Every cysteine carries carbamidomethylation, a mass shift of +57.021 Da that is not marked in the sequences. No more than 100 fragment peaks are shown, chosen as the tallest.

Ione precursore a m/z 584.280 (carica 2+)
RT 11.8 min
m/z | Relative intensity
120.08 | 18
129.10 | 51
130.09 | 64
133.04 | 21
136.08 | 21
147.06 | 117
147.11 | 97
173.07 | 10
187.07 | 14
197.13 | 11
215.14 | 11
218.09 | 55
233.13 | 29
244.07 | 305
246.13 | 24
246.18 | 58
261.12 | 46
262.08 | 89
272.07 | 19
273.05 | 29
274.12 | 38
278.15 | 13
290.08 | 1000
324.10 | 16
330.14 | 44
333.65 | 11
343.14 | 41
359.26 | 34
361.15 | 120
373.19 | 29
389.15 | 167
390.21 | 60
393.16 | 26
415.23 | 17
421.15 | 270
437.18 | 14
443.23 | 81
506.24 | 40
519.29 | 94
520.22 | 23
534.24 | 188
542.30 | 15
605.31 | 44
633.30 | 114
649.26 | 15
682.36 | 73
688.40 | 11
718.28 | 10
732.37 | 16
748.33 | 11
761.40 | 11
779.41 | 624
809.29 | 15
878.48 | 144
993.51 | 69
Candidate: (+43.01)-MDVPYCIVK (confidence 80%)
Peak labels: 290.08 (b2), 779.41 (y6), 421.15 (internal-PYC), 534.24 (internal-PYCI), 389.15 (b3), 878.48 (y7), 361.15 (a3), 147.06 (a1), 633.30 (internal-PYCIV), 147.11 (y1), 519.29 (y4), 262.08 (a2), 682.36 (y5), 993.51 (y8), 130.09 (y1-NH3), 390.21 (y6++), 246.18 (y2), 129.10 (y1-H2O), 261.12 (internal-PY), 274.12 (internal-CI), 359.26 (y3), 373.19 (internal-CIV), 233.13 (internal-PY-CO), 246.13 (internal-CI-CO), 520.22 (internal-VPYC), 136.08 (immonium Y), 133.04 (immonium C(cam)), 272.07 (b2-H2O), 324.10 (internal-YC), 649.26 (b5), 809.29 (b6), 437.18 (internal-YCI), 197.13 (internal-VP)

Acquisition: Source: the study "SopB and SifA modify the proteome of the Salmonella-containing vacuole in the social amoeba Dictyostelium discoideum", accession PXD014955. Species listed for the study: Dictyostelium discoideum and Salmonella enterica subsp. enterica serovar Typhimurium str. 14028S. The sample: fraction: gel slice 7. The protease here was trypsin. The measurements used Q Exactive as the mass spectrometer and HCD for fragmentation.